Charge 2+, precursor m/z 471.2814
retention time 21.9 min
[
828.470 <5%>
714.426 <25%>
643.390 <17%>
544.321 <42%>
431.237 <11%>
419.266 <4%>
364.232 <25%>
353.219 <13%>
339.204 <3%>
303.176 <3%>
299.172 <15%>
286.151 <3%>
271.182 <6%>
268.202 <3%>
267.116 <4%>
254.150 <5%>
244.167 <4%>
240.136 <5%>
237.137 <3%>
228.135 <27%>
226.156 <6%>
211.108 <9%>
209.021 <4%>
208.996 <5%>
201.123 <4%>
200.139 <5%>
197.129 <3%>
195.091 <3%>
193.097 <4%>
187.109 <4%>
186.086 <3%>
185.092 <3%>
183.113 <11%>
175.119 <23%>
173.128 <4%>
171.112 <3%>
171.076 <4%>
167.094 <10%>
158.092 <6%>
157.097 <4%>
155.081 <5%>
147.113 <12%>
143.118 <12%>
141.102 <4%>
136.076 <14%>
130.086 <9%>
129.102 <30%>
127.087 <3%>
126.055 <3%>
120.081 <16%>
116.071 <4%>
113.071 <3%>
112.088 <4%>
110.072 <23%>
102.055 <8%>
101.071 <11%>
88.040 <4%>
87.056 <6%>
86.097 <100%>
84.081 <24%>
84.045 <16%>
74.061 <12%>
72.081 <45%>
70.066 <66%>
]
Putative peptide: LNAVLQQR (confidence 0.99)
Formula: C40H72N14O12 | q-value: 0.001 | Source protein: Putative adenylate cyclase (TGGT1_270865, S7WDA0) | Position in protein: 91-98 | Taxon: Toxoplasma gondii
Fragment matches:
[
828.470 <5%> (y7)
714.426 <25%> (y6)
643.390 <17%> (y5)
544.321 <42%> (y4)
431.237 <11%> (y3)
419.266 <4%> (n/a)
364.232 <25%> (n/a)
353.219 <13%> (n/a)
339.204 <3%> (n/a)
303.176 <3%> (y2)
299.172 <15%> (b3)
286.151 <3%> (y2-17)
271.182 <6%> (n/a)
268.202 <3%> (n/a)
267.116 <4%> (n/a)
254.150 <5%> (n/a)
244.167 <4%> (n/a)
240.136 <5%> (n/a)
237.137 <3%> (n/a)
228.135 <27%> (b2)
226.156 <6%> (n/a)
211.108 <9%> (b2-17)
209.021 <4%> (n/a)
208.996 <5%> (n/a)
201.123 <4%> (n/a)
200.139 <5%> (a2)
197.129 <3%> (n/a)
195.091 <3%> (n/a)
193.097 <4%> (n/a)
187.109 <4%> (n/a)
186.086 <3%> (int(NA))
185.092 <3%> (n/a)
183.113 <11%> (n/a)
175.119 <23%> (y1)
173.128 <4%> (n/a)
171.112 <3%> (int(AV))
171.076 <4%> (n/a)
167.094 <10%> (n/a)
158.092 <6%> (y1-17)
157.097 <4%> (n/a)
155.081 <5%> (n/a)
147.113 <12%> (n/a)
143.118 <12%> (int(AV-28))
141.102 <4%> (n/a)
136.076 <14%> (n/a)
130.086 <9%> (n/a)
129.102 <30%> (n/a)
127.087 <3%> (n/a)
126.055 <3%> (n/a)
120.081 <16%> (n/a)
116.071 <4%> (n/a)
113.071 <3%> (n/a)
112.088 <4%> (imm(R-17))
110.072 <23%> (n/a)
102.055 <8%> (n/a)
101.071 <11%> (imm(Q))
88.040 <4%> (n/a)
87.056 <6%> (imm(N))
86.097 <100%> (imm(L/I))
84.081 <24%> (n/a)
84.045 <16%> (imm(Q-17))
74.061 <12%> (n/a)
72.081 <45%> (imm(V))
70.066 <66%> (n/a)
]

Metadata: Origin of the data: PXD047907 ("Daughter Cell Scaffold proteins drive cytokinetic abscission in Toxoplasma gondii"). Sampled organism(s): Toxoplasma gondii GT1. Sample details: material: tachyzoites. Protein cleavage by trypsin. MS/MS acquired on Q Exactive.